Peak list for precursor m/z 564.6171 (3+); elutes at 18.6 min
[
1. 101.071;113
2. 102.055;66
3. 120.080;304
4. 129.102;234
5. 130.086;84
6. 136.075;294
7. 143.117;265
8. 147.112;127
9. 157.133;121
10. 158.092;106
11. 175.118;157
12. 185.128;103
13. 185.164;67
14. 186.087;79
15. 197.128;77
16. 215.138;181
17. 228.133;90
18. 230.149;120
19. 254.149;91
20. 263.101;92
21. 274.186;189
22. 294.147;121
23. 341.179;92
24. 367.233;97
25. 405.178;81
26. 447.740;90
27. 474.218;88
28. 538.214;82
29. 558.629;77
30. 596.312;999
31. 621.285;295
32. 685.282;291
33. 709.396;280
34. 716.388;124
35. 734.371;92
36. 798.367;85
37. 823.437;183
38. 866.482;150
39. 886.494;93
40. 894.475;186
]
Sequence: [+57.0215]-RPLGDINAIFDEM[+15.9949]K (0.65)
Ion assignments:
b5 596.312
immonium F 120.080
y5-CH4SO 621.285
y5 685.282
b6 709.396
y1-H2O 129.102
b8 894.475
b7 823.437
a8 866.482
y1 147.112
int AI-CO 157.133
y2 294.147
y2-CH4SO 230.149
int NA-CO 158.092
int AI 185.128
int FD 263.101
y6-CH4SO 734.371
b8^2 447.740
int IN 228.133
y4-CH4SO 474.218
y6 798.367
y1-NH3 130.086
y4 538.214
y3-H2O 405.178
int NA 186.087
immonium E 102.055

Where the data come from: Peptides were generated by digestion with trypsin. The peptide ions were fragmented by HCD; the mass spectrometer was Q Exactive HF.